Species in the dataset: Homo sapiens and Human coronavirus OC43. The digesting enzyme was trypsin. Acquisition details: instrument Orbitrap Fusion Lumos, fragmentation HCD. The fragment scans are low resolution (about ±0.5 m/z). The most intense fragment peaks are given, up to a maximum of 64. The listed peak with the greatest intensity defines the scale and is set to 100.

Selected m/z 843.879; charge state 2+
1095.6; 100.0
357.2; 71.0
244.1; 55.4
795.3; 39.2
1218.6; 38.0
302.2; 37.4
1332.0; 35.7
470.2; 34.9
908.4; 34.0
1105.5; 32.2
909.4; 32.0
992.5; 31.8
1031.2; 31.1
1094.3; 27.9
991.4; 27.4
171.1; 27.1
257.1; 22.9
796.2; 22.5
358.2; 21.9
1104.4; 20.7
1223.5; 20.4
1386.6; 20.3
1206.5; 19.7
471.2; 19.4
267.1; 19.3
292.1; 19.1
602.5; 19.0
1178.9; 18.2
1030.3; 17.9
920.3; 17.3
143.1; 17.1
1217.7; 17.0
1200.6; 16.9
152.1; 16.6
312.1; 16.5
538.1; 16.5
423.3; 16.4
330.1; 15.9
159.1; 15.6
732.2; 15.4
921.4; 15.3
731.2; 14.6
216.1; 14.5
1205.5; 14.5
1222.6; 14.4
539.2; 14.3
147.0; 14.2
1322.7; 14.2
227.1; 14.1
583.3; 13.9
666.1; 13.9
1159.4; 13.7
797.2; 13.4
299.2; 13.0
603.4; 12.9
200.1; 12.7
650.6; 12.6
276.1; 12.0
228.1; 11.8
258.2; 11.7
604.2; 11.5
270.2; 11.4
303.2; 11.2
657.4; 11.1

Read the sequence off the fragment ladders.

The precursor at m/z 843.879, charge 2+, has a neutral mass of 1685.743 Da.

For the y series, read from the C-terminus and start from water plus a proton (19.018):
y1 147.0: +128.0 = K/Q
y2 276.1: +129.1 = E
y3 423.3: +147.2 = possibly F, or M(+15.99)
y4 538.1: +114.8 = D
y5 666.1: +128.0 = K/Q
y6 795.3: +129.2 = E
y7 908.4: +113.1 = L/I
y9 1222.6: +314.2 = a gap (could be K/Q + W, in either order)
Intact peptide (MH+) less the final y ion: 464.2 = a gap, not read here

b series, reading in from the N-terminus, initial value a proton (1.007):
b2 171.1: +170.1 = a gap (could be A + V, or G + L/I, in either order)
b3 302.2: +131.1 = M

Joining the ladders at b 302.2 and y 1222.6: 163.0 = Y

From these steps alone: (170.1 Da)MY(314.2 Da)LE(K/Q)D(147.2 Da)E(K/Q). L stands for leucine or isoleucine, which have the same mass.

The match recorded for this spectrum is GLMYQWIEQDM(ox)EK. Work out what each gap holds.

Gap 170.1 -> GL (170.106)
Gap 314.2 -> QW (314.138)
Gap 147.2 -> M(ox) (147.035)
Its calculated mass is 1685.743 Da, and the precursor gives 1685.743.

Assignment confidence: very strong
Ion assignments: 147.0: y1, 276.1: y2, 423.3: y3, 538.1: y4, 666.1: y5, 795.3: y6, 908.4: y7, 1222.6: y9, 171.1: b2, 302.2: b3, 143.1: a2, 159.1: imm. W, 796.2: y6 isotope